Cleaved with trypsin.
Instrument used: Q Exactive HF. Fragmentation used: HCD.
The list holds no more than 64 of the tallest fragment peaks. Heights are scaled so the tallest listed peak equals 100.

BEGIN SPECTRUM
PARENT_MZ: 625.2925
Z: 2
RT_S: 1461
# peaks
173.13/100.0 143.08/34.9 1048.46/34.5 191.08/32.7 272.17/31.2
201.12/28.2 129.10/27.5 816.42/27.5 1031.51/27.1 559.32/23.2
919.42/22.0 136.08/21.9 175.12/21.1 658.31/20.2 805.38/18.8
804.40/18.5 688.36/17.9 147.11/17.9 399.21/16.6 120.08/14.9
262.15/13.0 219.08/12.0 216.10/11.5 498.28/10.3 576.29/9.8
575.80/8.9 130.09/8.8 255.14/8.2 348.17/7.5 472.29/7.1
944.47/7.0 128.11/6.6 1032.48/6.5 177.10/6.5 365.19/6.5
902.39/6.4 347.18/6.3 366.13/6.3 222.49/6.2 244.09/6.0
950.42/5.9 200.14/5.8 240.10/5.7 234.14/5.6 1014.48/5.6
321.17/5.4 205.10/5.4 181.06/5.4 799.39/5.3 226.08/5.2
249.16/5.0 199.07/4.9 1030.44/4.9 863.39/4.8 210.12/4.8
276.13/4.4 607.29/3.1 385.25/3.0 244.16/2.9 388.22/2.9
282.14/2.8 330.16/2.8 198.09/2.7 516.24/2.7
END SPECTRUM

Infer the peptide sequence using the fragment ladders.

The neutral mass calculated from the precursor m/z 625.2925 and charge 2+ is 1248.570 Da.

From a start of water plus a proton (19.018), the y ions read from the C-terminal end:
y1 175.12: +156.10 = R
y2 272.17: +97.05 = P
y3 385.25: +113.08 = L/I
y4 472.29: +87.04 = S
y5 559.32: +87.03 = S
y6 688.36: +129.04 = E
y7 816.42: +128.06 = Q
y8 944.47: +128.05 = Q
y9 1031.51: +87.04 = S
Whole peptide (MH+) minus the last y ion: 218.07 = a gap consistent with A + M(+15.99), or M + S

Combined: {218.07}SQQESSLPR. These steps give only the mass of each gap. L stands for leucine or isoleucine, which have the same mass.

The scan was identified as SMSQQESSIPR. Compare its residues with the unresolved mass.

218.07 Da is SM, whose residues add up to 218.073.
Whole peptide: calculated 1248.577 Da, measured 1248.570.

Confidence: 0.99
Fragment annotation: 175.12 is y1, 191.08 is a2, 219.08 is b2, 255.14 is y2-17, 272.17 is y2, 385.25 is y3, 472.29 is y4, 559.32 is y5, 688.36 is y6, 799.39 is y7-17, 816.42 is y7, 944.47 is y8, 1014.48 is y9-17, 1031.51 is y9